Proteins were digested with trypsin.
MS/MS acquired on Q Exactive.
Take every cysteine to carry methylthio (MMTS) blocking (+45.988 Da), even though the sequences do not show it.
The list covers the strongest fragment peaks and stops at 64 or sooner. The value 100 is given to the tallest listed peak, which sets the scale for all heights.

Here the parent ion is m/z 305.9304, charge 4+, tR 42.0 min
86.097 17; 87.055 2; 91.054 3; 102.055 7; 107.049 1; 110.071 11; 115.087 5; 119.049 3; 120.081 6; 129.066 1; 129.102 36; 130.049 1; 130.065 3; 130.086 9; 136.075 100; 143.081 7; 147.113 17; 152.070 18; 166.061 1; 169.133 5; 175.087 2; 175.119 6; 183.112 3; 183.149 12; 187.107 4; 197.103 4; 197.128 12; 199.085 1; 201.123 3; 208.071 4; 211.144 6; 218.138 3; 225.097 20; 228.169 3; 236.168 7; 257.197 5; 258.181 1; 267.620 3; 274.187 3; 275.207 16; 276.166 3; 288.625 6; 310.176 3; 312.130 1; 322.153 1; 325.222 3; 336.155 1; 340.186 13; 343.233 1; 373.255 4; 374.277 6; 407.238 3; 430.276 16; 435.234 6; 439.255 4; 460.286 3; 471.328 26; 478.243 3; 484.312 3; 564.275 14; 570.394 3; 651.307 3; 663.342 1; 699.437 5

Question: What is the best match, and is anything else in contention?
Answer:
* SSHPIEVPVKK, high

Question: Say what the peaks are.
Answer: 86.097 -> immonium L/I, 102.055 -> immonium E, 110.071 -> immonium H, 129.102 -> y1-H2O, 130.086 -> y1-NH3, 147.113 -> y1, 236.168 -> y4^2, 257.197 -> y2-H2O, 258.181 -> y2-NH3, 275.207 -> y2, 312.130 -> b3, 322.153 -> int(SHP), 325.222 -> int(PVK), 340.186 -> int(PIE), 374.277 -> y3, 435.234 -> int(SHPI), 439.255 -> int(PIEV), 471.328 -> y4, 570.394 -> y5, 651.307 -> b6, 699.437 -> y6